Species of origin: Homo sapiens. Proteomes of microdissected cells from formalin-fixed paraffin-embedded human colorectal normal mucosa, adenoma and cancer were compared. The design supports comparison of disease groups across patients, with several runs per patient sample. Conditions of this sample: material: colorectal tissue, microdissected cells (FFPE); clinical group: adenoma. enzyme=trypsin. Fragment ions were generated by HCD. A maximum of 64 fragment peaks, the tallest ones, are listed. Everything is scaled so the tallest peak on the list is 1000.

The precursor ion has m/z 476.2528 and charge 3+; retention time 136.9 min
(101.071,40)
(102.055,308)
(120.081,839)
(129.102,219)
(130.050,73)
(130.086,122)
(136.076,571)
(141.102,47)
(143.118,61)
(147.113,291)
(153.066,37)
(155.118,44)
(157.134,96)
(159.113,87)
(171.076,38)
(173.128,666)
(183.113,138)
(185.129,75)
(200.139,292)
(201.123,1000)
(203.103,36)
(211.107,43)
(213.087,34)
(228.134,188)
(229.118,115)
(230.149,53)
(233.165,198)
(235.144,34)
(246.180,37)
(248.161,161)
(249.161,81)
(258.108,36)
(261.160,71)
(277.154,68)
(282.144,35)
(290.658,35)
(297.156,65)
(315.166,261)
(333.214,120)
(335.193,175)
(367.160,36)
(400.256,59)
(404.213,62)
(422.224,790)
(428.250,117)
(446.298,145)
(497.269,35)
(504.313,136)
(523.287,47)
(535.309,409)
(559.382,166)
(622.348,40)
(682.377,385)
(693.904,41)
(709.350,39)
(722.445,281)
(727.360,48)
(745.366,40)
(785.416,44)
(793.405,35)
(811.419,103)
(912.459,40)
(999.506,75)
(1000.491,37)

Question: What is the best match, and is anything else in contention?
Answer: SLNLSTEFISSTK
Conf.: 99%

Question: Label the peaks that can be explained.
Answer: 102.055 (Imm-E), 120.081 (Imm-F), 129.102 (y1-H2O+), 130.086 (y1-NH3+), 147.113 (y1+), 173.128 (a2+), 183.113 (b2-H2O+), 200.139 (int. LN-CO), 201.123 (b2+), 203.103 (y4-NH3++), 228.134 (int. LN), 230.149 (y2-H2O+), 233.165 (int. FI-CO), 248.161 (y2+), 261.160 (int. FI), 297.156 (b3-H2O+), 315.166 (b3+), 335.193 (y3+), 400.256 (a4+), 404.213 (y4-H2O+), 422.224 (y4+), 428.250 (b4+), 497.269 (b5-H2O+), 535.309 (y5+), 682.377 (y6+), 727.360 (b7-H2O+), 745.366 (b7+), 793.405 (y7-H2O+), 811.419 (y7+), 912.459 (y8+), 999.506 (y9+)

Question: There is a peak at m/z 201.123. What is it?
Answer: That's b2+ at m/z 201.123, in other words the first 2 residues (SL), charge 1+.

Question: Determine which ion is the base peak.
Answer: Peak at m/z 201.123, assigned b2+: the first 2 residues (SL), charge 1+.

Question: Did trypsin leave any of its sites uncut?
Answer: No missed sites.